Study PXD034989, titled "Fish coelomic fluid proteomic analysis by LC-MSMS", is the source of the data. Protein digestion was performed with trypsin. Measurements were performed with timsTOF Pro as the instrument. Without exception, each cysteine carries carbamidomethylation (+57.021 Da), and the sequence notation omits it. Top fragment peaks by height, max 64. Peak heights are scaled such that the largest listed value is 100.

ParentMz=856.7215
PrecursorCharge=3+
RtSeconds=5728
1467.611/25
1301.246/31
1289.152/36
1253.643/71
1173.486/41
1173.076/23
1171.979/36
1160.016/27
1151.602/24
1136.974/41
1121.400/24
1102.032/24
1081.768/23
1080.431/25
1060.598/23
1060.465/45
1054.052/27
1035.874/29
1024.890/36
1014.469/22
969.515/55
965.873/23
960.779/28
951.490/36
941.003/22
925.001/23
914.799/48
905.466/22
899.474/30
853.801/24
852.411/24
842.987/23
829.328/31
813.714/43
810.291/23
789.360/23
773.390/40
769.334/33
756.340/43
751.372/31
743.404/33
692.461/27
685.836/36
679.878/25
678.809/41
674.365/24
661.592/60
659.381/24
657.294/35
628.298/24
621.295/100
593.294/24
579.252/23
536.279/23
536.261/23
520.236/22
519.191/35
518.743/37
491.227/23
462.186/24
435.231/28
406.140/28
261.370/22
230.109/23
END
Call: DGMGVFYDAGLLFESNTASGTPYR [0.60]
Observed mass: 2567.143 Da
What each peak is:
ion	m/z
y3 +PYR	435.231
y4 +T	536.279
y5 +G	593.294
y7 +AS	751.372
y8 +T	852.411
y10-NH3^2	518.743